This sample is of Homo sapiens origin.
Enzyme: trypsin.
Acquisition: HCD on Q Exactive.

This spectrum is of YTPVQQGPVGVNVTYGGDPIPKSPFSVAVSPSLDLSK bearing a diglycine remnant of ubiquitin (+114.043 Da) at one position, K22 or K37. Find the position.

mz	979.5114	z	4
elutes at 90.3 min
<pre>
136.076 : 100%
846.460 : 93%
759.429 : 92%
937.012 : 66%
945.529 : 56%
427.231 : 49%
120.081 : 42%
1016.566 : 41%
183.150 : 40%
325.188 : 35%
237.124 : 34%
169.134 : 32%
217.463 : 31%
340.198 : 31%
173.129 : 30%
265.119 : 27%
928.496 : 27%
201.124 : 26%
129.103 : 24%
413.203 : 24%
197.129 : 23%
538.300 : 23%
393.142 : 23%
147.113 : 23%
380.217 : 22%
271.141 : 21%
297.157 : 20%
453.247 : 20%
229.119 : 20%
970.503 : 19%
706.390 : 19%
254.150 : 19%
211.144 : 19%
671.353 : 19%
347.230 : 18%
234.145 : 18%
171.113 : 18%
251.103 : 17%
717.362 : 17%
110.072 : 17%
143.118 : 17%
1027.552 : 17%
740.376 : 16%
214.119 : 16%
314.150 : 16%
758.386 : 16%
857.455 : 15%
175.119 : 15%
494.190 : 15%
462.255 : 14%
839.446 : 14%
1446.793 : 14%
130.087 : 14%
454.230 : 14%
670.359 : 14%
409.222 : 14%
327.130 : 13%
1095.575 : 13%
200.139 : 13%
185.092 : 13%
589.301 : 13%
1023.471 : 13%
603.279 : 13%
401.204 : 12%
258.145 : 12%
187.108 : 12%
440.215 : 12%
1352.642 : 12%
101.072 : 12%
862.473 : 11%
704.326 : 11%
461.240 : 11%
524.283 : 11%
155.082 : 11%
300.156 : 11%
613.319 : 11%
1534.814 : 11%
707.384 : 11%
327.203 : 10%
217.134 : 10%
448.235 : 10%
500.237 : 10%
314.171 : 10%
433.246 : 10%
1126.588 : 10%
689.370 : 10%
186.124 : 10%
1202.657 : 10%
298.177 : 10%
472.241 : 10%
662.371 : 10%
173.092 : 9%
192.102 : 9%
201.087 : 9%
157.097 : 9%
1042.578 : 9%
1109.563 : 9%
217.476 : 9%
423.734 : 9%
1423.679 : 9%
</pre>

The answer is K22, corresponding to YTPVQQGPVGVNVTYGGDPIPK(gg)SPFSVAVSPSLDLSK. The modification must be on K22, not on K37, to fit y7 at 759.429, y8 at 846.460 and y9 at 945.529.

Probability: 99%
Explained peaks: y1 +K = 147.113, y2 +S = 234.145, y3 +L = 347.230, y4 +D = 462.255, y6 +SL = 662.371, y7 +P = 759.429, y7++ = 380.217, y8 +S = 846.460, y8++ = 423.734, y9 +V = 945.529, y10 +A = 1016.566, y12 +SV = 1202.657, y14 +PF = 1446.793, y17++ +PK(gg)S = 937.012, b2 +YT = 265.119, b4 +PV = 461.240, b5 +Q = 589.301, b6 +Q = 717.362, b9 +GPV = 970.503, b11 +GV = 1126.588, y1-H2O = 129.103, y1-NH3 = 130.087, y9-NH3 = 928.496, a2 = 237.124, a4 = 433.246, internal VA-CO = 143.118, internal GP = 155.082, internal VG = 157.097, internal PV-CO = 169.134, internal VA = 171.113, internal VT-CO = 173.129, internal PI-CO = 183.150, internal SP = 185.092, internal VN-CO = 186.124, internal SV = 187.108, internal PV = 197.129, internal VT = 201.124, internal PI = 211.144, internal VN = 214.119, internal LD = 229.119, internal GPV = 254.150, internal SVA = 258.145, internal GVN = 271.141, internal TPV = 298.177, internal PVQ = 325.188, internal GGDP = 327.130, internal PK(gg) = 340.198, internal YGGD = 393.142, internal PK(gg)S-H2O = 409.222, internal PSLD = 413.203, internal PK(gg)S = 427.231, internal PVQQ = 453.247, internal PK(gg)SP = 524.283, internal PSLDLS = 613.319, internal PK(gg)SPF = 671.353, internal PK(gg)SPFS = 758.386, immonium Q = 101.072, immonium F = 120.081, immonium Y = 136.076